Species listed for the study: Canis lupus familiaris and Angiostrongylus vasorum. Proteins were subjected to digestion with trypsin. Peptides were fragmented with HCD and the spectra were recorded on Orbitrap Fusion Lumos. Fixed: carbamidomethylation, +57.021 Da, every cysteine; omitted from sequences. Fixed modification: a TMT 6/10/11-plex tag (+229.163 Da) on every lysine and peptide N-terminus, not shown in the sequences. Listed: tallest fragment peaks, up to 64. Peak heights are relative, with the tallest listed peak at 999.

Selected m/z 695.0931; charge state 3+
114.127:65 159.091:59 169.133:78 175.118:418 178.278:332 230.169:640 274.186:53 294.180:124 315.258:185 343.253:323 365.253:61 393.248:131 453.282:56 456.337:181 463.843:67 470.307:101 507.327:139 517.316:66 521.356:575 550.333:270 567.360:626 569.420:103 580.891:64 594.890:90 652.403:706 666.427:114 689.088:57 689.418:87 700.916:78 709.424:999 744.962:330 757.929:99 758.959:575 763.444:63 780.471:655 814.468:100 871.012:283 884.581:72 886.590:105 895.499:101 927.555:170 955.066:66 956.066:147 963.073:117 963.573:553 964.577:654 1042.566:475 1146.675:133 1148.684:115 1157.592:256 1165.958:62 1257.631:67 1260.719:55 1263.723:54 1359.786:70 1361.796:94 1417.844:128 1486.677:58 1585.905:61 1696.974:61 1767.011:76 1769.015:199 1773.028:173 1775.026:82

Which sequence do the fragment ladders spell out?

Taking the precursor at m/z 695.0931 with its charge of 3+, we get a neutral mass of 2082.257 Da.

Take water plus a proton (19.018) as the start and read the y series from the C-terminus:
y1 175.118: +156.100 = R
y2 274.186: +99.068 = V
y4 470.307: +196.121 = a gap that fits P + V (order open)
y5 567.360: +97.053 = P
y6 666.427: +99.067 = V
y7 780.471: +114.044 = N
y8 895.499: +115.028 = D
y9 1042.566: +147.067 = F
y10 1157.592: +115.026 = D
MH+ exceeds the last y ion by 925.67, corresponding to unidentified residues

b ladder, starting at 1.007 for a proton, read from the N-terminus:
b1 343.253: +342.246 = L/I with the terminal +229.16
b2 456.337: +113.084 = L/I
b3 569.420: +113.083 = L/I
b? 1417.844: +848.424 = unidentified residues

The complement of y 1157.592 lies 357.26 from b 569.420: K(+229.16)

That gives LLLKDFDNVP<196.121>VR; these steps do not settle the rest. L = Leu or Ile.

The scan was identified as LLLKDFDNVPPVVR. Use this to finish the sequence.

196.121 Da is PV, whose residues add up to 196.121.
The whole peptide comes to 2082.261 Da, against 2082.257 measured.

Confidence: near certain
Assigned peaks: 175.118: y_1; 230.169: cleaved tag; 274.186: y_2; 294.180: internal VPP; 315.258: a_1; 343.253: b_1; 393.248: internal VPPV; 453.282: y_4-NH3; 456.337: b_2; 463.843: b_4 2+; 470.307: y_4; 521.356: b_5 2+; 550.333: y_5-NH3; 567.360: y_5; 569.420: b_3; 594.890: b_6 2+; 652.403: b_7 2+; 666.427: y_6; 689.088: p-H2O 3+; 689.418: p-NH3 3+; 700.916: b_8-NH3 2+; 709.424: b_8 2+; 757.929: y_11 2+; 758.959: b_9 2+; 763.444: y_7-NH3; 780.471: y_7; 814.468: y_12 2+; 871.012: y_13 2+; 895.499: y_8; 1042.566: y_9; 1157.592: y_10; 1417.844: b_8